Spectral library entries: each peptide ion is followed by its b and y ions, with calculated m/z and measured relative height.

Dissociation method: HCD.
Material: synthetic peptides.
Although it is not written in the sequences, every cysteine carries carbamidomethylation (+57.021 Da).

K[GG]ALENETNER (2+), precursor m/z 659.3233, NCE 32
* 175.12	100 (y1)
* 314.18	190 (b2)
* 427.27	160 (b3)
* 519.25	160 (y4)
* 556.31	60 (b4)
* 648.29	80 (y5)
* 762.34	320 (y6)
* 891.38	509 (y7)
* 1004.46	999 (y8)
* 1075.50	410 (y9)

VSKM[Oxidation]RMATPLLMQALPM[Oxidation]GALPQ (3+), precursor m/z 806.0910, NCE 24
* 147.08	110 (y1)
* 244.13	999 (y2)
* 357.21	40 (y3)
* 622.85	20 (b11++)
* 688.37	30 (b12++)
* 729.36	50 (y7)
* 752.40	30 (b13++)
* 787.91	50 (b14++)
* 844.46	140 (b15++)
* 921.46	20 (b8)
* 966.50	30 (b17++)
* 995.01	30 (b18++)
* 1030.53	170 (b19++)
* 1041.54	10 (y10)
* 1087.07	689 (b20++)
* 1135.60	10 (b21++)
* 1244.69	10 (b11)
* 1687.91	40 (b15)

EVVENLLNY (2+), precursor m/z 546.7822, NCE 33
* 182.08	999 (y1)
* 229.12	250 (b2)
* 296.12	290 (y2)
* 328.19	100 (b3)
* 457.23	70 (b4)
* 571.27	210 (b5)
* 684.36	300 (b6)

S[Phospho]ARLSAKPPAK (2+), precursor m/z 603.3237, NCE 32
* 147.11	90 (y1)
* 218.15	30 (y2)
* 315.20	220 (y3)
* 395.14	60 (b3)
* 412.26	999 (y4)
* 484.31	70 (y9++)
* 494.75	20 (b9++)
* 519.82	689 (y10++)
* 530.27	80 (b10++)
* 666.30	40 (b6)
* 698.42	70 (y7)
* 794.39	120 (b7)
* 811.50	100 (y8)

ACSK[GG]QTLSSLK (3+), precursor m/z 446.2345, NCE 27
* 147.11	380 (y1)
* 232.08	330 (b2)
* 260.20	170 (y2)
* 281.13	70 (b4++)
* 347.23	130 (y3)
* 434.26	999 (y4)
* 509.80	80 (y8++)
* 547.34	480 (y5)
* 553.31	280 (y9++)
* 595.80	60 (b10++)
* 633.33	220 (y10++)
* 648.39	689 (y6)
* 689.30	80 (b5)
* 776.45	290 (y7)
* 790.35	80 (b6)